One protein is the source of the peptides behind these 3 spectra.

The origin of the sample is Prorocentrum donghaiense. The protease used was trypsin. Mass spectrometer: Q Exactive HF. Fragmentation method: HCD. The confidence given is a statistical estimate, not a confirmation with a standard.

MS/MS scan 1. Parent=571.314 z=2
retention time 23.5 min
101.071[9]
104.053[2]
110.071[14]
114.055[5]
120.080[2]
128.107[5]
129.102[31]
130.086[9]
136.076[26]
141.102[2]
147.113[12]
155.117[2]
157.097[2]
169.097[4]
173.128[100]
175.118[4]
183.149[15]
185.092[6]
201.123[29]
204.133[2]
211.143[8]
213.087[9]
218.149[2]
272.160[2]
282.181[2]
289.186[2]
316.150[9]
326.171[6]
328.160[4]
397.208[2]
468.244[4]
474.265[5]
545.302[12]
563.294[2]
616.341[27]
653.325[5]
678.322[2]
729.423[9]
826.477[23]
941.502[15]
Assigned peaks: y1+ (147.113); y2+ (218.149); y3+ (289.186); y5+ (474.265); y6+ (545.302); y7+ (616.341); y8+ (729.423); y9+ (826.477); y10+ (941.502); b2+ (201.123); b3+ (316.150); y1-H2O+ (129.102); y1-NH3+ (130.086); y3-NH3+ (272.160); a2+ (173.128); int. PL-CO (183.149); int. DP-CO (185.092); int. PL (211.143); int. DP (213.087); int. PLA (282.181); int. DPL (326.171); int. AANA (328.160); int. DPLA (397.208)
Possible identities:
  TVDPLAANAAAK (confident, 99%)

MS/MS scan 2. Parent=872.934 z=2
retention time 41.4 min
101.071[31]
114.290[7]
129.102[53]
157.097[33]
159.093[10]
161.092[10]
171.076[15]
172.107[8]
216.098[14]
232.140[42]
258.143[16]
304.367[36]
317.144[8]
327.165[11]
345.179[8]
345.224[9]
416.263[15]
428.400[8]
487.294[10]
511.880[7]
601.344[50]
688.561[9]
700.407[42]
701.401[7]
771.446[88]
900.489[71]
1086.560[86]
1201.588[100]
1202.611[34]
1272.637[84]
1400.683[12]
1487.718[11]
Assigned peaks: y2+ (232.140); y3+ (345.224); y4+ (416.263); y5+ (487.294); y6+ (601.344); y7+ (700.407); y8+ (771.446); y9+ (900.489); y10+ (1086.560); y11+ (1201.588); y12+ (1272.637); y13+ (1400.683); y14+ (1487.718); b2+ (157.097); b3+ (258.143); b4+ (345.179); b4-H2O+ (327.165); a2+ (129.102); int. SQ (216.098); int. TSQ (317.144); immonium Q (101.071); immonium W (159.093)
Possible identities:
  GVTSQADWEAVNAALGR (confident, 99%)

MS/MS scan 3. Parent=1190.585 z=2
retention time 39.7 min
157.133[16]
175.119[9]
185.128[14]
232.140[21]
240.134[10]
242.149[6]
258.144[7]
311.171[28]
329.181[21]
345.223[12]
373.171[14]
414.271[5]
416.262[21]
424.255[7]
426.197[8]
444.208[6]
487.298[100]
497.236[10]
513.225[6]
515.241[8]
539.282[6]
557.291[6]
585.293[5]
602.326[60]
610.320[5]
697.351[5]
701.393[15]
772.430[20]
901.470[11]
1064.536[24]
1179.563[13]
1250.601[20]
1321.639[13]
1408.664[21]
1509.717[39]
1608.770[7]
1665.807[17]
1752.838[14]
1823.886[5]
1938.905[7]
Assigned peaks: y1+ (175.119); y2+ (232.140); y3+ (345.223); y4+ (416.262); y5+ (487.298); y6+ (602.326); y7+ (701.393); y8+ (772.430); y9+ (901.470); y10+ (1064.536); y11+ (1179.563); y12+ (1250.601); y13+ (1321.639); y14+ (1408.664); y15+ (1509.717); y17+ (1665.807); y18+ (1752.838); y19+ (1823.886); y20+ (1938.905); b2+ (185.128); b3+ (242.149); b4+ (329.181); b6+ (557.291); y6-NH3+ (585.293); b4-H2O+ (311.171); b5-H2O+ (424.255); b6-H2O+ (539.282); b7-H2O+ (610.320); b8-H2O+ (697.351); a2+ (157.133); int. IGS-H2O (240.134); int. IGS (258.144); int. GSID (373.171)
Possible identities:
  AIGSIDASGVTSAADYEAVN[Deamidated]AALGR (confident, 99%)

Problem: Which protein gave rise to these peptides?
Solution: Peridinin-chlorophyll a-binding protein (PCP, A0A2U8YM09).

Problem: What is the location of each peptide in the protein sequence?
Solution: GVTSQADWEAVNAALGR (131-147), AIGSIDASGVTSAADYEAVNAALGR (285-309), TVDPLAANAAAK (341-352).

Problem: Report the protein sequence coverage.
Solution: 54 of its 365 residues (15%).